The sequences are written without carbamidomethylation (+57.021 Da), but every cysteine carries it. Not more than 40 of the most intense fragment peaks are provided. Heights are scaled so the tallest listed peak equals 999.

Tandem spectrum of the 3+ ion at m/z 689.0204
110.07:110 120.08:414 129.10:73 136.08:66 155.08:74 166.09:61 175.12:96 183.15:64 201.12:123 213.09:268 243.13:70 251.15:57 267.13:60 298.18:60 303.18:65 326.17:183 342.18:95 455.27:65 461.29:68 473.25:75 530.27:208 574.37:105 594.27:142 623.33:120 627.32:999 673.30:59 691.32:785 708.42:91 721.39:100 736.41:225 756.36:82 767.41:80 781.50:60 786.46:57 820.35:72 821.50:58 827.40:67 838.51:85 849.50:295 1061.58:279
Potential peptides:
  AGFPIHLLPDIAEPGSM(ox)AGR (0.90)
Formula: C92H145N25O27S
Calculated monoisotopic mass: 2064.0462 Da
Precursor error: -3.3 ppm
Cleavages seen: 8 of 19
From protein: Sedoheptulokinase (Shpk, Q9D5J6)
Position in protein: 218-237
Protein's organism: Mus musculus
Precursor neutral mass: 2064.039 Da
Order not shown by the fragments: A1-H6, P9-D10, I11-E13, G15-M17, A18-G19
Fragment ions: 627.32 y7-CH4SO, 691.32 y7, 120.08 imm F, 849.50 b8, 1061.58 b10, 213.09 int(PD), 736.41 b7, 530.27 y6-CH4SO, 326.17 int(LPD), 594.27 y6, 623.33 b6, 110.07 imm H, 574.37 int(PIHLL), 175.12 y1, 708.42 a7, 756.36 y8-CH4SO, 473.25 y5-CH4SO, 155.08 int(PG), 461.29 int(PIHL), 827.40 y9-CH4SO, 303.18 y3, 673.30 y7-H2O, 821.50 a8, 251.15 int(IH)

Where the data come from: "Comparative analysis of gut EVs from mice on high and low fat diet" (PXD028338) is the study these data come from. Source organism: Mus musculus. Conditions of this sample: material: small intestine-derived extracellular vesicles; treatment: high-fat diet; extract: ultracentrifugation and sucrose cushion EV pellet. The peptides result from digestion with trypsin. Data acquired on Q Exactive HF.